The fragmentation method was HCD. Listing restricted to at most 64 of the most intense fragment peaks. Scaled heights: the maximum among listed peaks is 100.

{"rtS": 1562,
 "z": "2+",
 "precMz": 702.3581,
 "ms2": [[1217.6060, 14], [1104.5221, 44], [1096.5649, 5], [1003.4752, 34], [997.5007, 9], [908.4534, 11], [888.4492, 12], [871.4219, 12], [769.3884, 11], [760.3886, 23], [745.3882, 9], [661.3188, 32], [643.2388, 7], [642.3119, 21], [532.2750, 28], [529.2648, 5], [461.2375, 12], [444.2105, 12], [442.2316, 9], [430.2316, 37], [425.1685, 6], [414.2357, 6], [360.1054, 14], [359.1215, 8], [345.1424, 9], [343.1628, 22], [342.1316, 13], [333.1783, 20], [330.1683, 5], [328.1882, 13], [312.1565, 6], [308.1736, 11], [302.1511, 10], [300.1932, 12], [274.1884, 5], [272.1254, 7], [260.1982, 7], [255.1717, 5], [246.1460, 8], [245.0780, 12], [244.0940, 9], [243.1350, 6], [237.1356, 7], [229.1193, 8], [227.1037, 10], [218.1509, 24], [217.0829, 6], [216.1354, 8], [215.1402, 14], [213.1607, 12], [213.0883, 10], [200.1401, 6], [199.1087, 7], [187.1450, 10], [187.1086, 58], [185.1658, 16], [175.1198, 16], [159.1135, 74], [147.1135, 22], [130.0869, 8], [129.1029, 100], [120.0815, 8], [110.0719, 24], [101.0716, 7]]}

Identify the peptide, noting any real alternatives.
SVLTDQVEAQGEK (99%)

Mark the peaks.
Q immonium	101.07
y1-H2O	129.10
y1-NH3	130.09
y1	147.11
a2	159.11
int. VL-CO	185.17
b2	187.11
int. LT-CO	187.15
int. VL	213.16
int. LT	215.14
int. TD	217.08
int. VE	229.12
int. DQ	244.09
b3	300.19
int. LTD-H2O	312.16
int. LTD	330.17
y3	333.18
int. DQV	343.16
int. TDQ	345.14
y4-NH3	444.21
y4	461.24
y5	532.28
y6	661.32
y7	760.39
y8-NH3	871.42
y8	888.45
y9	1003.48
y10	1104.52
y11	1217.61

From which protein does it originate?
Liprin-beta-1 (PPFIBP1, Q86W92), residues 121 to 133; the same sequence is also encoded elsewhere (other genes: 1).

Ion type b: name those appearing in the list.
b2 and b3.